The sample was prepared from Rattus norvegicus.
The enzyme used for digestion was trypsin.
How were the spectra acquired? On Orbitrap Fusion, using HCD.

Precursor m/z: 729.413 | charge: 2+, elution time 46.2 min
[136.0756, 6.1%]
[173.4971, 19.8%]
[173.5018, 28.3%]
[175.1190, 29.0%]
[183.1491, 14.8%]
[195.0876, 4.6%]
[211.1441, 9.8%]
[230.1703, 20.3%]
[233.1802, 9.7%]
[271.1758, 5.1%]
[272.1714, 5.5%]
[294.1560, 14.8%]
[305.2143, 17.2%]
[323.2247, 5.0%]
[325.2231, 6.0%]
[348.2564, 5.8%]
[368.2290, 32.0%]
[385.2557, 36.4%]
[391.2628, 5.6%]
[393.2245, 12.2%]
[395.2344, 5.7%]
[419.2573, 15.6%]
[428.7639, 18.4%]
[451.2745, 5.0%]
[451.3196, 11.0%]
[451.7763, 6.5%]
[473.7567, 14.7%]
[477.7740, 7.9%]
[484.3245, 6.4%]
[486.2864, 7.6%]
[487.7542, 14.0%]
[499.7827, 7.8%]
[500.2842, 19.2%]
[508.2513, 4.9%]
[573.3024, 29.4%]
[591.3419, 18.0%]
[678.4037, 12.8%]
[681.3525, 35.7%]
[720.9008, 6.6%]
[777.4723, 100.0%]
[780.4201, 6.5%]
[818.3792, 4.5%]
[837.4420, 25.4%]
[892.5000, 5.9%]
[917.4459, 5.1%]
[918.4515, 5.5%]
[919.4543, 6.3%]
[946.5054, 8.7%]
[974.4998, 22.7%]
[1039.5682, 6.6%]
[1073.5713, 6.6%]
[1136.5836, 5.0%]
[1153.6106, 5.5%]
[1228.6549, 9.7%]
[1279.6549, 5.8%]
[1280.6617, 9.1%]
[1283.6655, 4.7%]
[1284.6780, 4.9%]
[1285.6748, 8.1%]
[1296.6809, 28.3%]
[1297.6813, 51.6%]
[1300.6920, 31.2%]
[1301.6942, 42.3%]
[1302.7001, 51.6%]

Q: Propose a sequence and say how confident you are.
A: [+304.2071]-NFDVGHVPIR, probability 0.99

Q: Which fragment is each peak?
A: 777.4723 is y7, 385.2557 is y3, 681.3525 is b3, 368.2290 is y3-NH3, 175.1190 is y1, 837.4420 is b5, 974.4998 is b6, 305.2143 is whole tag, 419.2573 is b1, 294.1560 is internal-VGH, 487.7542 is b6^2, 678.4037 is y6, 393.2245 is internal-VGHV, 946.5054 is a6, 1039.5682 is y9, 1073.5713 is b7, 720.9008 is p-NH3^2, 780.4201 is b4, 484.3245 is y4, 892.5000 is y8, 391.2628 is a1, 271.1758 is y2-NH3

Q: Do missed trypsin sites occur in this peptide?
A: Missed cleavages: none.

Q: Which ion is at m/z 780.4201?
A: At m/z 780.4201 the ion is b4, which denotes the first 4 residues (NFDV), charge 1+.